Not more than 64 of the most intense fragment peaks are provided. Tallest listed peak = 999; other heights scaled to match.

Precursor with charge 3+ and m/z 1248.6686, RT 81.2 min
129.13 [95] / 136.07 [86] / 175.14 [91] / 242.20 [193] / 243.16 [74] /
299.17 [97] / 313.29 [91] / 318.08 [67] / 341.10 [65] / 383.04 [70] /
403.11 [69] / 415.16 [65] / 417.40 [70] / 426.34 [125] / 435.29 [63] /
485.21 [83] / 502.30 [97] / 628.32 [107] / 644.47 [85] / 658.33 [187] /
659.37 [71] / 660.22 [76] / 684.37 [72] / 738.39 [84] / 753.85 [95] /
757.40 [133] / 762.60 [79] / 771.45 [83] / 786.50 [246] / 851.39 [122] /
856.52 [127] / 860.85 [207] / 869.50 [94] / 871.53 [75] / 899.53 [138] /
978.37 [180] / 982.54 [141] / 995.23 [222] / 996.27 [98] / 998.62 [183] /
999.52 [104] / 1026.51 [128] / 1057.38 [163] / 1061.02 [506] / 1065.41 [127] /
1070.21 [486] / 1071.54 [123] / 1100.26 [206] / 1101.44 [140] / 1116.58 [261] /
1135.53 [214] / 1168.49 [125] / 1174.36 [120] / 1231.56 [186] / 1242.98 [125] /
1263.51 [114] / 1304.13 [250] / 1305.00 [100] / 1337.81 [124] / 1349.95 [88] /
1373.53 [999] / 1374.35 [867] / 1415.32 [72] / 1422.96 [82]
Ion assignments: [(175.14, "y1 +R"), (869.50, "y9"), (435.29, "y9++"), (762.60, "y15++"), (860.85, "y17++ +PV"), (995.23, "y20++ +PGD"), (1100.26, "y22++ +PL"), (1373.53, "y28++"), (1422.96, "y29++ +V"), (242.20, "b3 +VAA"), (341.10, "b4 +V"), (658.33, "b7 +GPY"), (771.45, "b8 +I"), (899.53, "b9 +Q"), (998.62, "b10 +V"), (1061.02, "b22++"), (738.39, "y8-H2O"), (851.39, "y9-H2O"), (313.29, "a4"), (871.53, "a9"), (136.07, "immonium Y"), (659.37, "b7 M+1"), (999.52, "b10 M+1")]
Call: VAAVGPYIQVPSTGGFPLPGDPVKPQSLTIASSAAHGR isolated at M+1
Assignment confidence: 0.80
Competing matches: VAAVGPYIQVPSTGGFPLPGDPVKPQ(deam)SLTIASSAAHGR (0.05); something unlisted (0.15)
Either deamidation, or the instrument picked a heavier isotope.
Protein: Apoptosis-stimulating of p53 protein 1 (Ppp1r13b, Q62415)

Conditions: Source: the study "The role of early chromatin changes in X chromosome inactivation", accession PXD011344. Organism of origin: Mus musculus. Sample conditions: strain: TX1072 female embryonic stem cell line or derived clone; material: embryonic stem cell nuclear extract; extract: anti-FLAG immunoprecipitation, on-bead digest. Enzymatic digestion was performed using trypsin. The measurements used Orbitrap Fusion as the mass spectrometer and HCD for fragmentation. Fragment masses are of low resolution, good to about 0.5 m/z.